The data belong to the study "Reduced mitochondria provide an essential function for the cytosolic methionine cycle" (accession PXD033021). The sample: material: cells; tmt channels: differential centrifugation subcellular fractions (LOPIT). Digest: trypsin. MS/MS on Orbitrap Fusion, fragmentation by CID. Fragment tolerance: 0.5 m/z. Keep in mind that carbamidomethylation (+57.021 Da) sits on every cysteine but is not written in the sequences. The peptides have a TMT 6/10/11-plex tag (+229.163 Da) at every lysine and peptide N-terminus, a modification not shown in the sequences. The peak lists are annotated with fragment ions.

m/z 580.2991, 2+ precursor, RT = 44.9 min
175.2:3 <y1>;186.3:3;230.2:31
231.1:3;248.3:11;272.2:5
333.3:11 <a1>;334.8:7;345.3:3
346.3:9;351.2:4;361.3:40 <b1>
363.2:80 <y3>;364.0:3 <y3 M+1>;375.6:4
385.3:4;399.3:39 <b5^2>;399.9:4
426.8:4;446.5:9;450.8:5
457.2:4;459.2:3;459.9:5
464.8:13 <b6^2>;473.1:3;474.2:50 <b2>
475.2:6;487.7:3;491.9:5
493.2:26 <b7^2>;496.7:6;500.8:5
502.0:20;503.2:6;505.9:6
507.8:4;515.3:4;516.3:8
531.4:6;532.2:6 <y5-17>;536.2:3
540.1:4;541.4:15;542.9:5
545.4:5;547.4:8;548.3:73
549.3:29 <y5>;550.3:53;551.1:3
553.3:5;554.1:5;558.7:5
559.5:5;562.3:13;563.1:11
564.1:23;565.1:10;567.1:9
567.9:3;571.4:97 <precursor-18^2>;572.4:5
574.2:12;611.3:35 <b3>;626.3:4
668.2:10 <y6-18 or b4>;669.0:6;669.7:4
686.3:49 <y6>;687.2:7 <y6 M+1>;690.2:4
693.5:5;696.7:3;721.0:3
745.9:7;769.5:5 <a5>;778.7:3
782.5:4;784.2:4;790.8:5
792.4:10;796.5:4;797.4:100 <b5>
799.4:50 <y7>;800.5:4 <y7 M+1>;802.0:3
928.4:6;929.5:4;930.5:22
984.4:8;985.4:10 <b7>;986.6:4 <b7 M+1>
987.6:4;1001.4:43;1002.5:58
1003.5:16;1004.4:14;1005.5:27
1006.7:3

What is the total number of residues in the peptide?
8 residues long.

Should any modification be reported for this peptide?
Negative.

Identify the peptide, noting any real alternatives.
MLHGEMGR [high]